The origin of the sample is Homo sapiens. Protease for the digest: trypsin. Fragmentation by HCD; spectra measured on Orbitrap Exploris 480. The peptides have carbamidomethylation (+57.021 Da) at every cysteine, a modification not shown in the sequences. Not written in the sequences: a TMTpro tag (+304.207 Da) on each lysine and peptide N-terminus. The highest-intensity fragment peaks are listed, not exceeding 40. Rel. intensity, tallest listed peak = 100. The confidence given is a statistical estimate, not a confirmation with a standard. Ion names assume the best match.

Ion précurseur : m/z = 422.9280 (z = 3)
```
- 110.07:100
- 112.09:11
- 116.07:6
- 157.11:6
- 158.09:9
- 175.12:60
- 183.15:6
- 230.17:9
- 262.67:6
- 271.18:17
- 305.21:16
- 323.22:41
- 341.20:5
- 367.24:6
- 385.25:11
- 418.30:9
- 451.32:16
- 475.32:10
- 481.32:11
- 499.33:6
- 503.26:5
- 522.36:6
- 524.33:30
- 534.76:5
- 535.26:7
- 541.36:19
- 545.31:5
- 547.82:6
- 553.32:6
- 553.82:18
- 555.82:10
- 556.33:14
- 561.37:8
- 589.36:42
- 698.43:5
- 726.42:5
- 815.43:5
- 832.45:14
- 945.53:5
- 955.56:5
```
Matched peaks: H immonium at 110.07 | R-NH3 immonium at 112.09 | y1-H2O at 157.11 | y1-NH3 at 158.09 | y1 at 175.12 | y4-NH3++ at 262.67 | y4++ at 271.18 | whole tag at 305.21 | internal PIR at 367.24 | b1 at 418.30 | b2 at 475.32 | y4-NH3 at 524.33 | y4 at 541.36 | a3 at 561.37 | b3 at 589.36 | a4 at 698.43 | b4 at 726.42 | y7-NH3 at 832.45
Match: LGNHPIRR
Assignment confidence: very high, 98%
Modifications: only the fixed ones | Elemental formula: C49[13C]7H96N18[15N]2O13 | Mass error: -1.5 ppm | Explained intensity: 64% | Source protein: Complement C1r subcomponent (C1R, P00736) | Organism: Homo sapiens